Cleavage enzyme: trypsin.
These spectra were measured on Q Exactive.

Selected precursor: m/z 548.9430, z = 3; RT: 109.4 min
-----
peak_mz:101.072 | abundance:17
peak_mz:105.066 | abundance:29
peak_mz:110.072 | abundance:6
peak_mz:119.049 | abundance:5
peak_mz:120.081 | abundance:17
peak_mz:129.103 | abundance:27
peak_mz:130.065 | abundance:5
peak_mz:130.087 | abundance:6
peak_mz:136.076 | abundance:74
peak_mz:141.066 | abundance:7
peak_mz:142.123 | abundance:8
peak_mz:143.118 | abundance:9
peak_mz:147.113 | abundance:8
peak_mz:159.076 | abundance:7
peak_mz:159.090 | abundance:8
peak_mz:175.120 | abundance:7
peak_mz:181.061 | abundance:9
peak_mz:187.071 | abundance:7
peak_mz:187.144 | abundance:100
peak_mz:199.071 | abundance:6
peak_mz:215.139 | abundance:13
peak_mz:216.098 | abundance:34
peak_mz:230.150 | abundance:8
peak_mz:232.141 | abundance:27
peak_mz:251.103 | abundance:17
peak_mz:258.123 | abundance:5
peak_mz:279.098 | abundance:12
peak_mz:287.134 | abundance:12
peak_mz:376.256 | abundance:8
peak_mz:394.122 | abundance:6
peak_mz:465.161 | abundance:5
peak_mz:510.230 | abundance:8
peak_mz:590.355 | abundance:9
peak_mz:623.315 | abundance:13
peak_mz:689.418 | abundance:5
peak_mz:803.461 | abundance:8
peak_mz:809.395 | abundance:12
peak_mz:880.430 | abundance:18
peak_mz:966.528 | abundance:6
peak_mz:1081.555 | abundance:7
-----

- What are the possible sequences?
  TIADYDYNVDVTKK
Confidence: confident

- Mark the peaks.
  129.103 is y1-H2O, 130.087 is y1-NH3, 136.076 is immonium Y, 147.113 is y1, 159.076 is internal AD-CO, 187.071 is internal AD, 187.144 is a2, 215.139 is b2, 230.150 is internal TK, 251.103 is internal DY-CO, 279.098 is internal DY, 376.256 is y3, 394.122 is internal DYD, 465.161 is internal ADYD, 590.355 is y5, 689.418 is y6, 803.461 is y7, 966.528 is y8, 1081.555 is y9

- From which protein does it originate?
  Fructose-1,6-bisphosphate aldolase (fba, A0ABR4R8W4), residues 114 to 127.

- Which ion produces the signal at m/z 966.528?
  That peak, m/z 966.528, is y8: the last 8 residues (YNVDVTKK), charge 1+.

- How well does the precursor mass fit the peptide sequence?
  By calculation the m/z is 548.9420, which means an error of +1.8 ppm.